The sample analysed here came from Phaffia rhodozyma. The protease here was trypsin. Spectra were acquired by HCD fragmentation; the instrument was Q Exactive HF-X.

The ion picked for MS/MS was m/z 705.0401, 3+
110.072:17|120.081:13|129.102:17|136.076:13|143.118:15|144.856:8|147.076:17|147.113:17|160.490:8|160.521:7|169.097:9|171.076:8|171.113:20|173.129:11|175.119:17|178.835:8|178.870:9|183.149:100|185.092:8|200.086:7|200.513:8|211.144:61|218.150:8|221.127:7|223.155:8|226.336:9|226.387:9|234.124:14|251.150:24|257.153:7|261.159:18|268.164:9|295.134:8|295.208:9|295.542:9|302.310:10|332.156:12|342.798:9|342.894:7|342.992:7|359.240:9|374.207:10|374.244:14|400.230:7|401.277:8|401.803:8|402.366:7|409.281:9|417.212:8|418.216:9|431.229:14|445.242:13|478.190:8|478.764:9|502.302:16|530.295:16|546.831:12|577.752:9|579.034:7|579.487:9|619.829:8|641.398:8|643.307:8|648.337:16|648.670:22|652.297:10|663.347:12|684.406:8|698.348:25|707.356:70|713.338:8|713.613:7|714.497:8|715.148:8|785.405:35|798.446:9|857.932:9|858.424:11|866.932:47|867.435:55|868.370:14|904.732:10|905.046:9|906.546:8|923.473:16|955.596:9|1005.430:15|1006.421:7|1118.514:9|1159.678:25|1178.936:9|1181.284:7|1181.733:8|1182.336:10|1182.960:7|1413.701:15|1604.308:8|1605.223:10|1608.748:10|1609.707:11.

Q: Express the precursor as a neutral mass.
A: M = (m/z − 1.00728) × 3 = 2112.098 Da.

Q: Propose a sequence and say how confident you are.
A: VAPLYGVPVVLHTDHC(cam)AHK (99%)

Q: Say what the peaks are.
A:
| m/z | ion |
|---|---|
| 110.07 | imm H |
| 129.10 | y(1)-18 |
| 136.08 | imm Y |
| 143.12 | a(2) |
| 147.11 | y(1) |
| 171.11 | b(2) |
| 268.16 | b(3) |
| 374.21 | int. PLY |
| 409.28 | int. PVVL |
| 417.21 | int. YGVP |
| 431.23 | int. PLYG |
| 445.24 | int. APLY |
| 530.30 | int. PLYGV |
| 648.34 | y(17)^3 |
| 648.67 | y(17)^3+i |
| 652.30 | y(5) |
| 698.35 | y(12)-18^2 |
| 707.36 | y(12)^2 |
| 785.41 | y(14)^2 |
| 857.93 | y(15)-18^2 |
| 858.42 | y(15)-17^2 |
| 866.93 | y(15)^2 |
| 867.44 | y(15)^2+i |
| 868.37 | y(7) |
| 923.47 | y(16)^2 |
| 1005.43 | y(8) |
| 1118.51 | y(9) |
| 1413.70 | y(12) |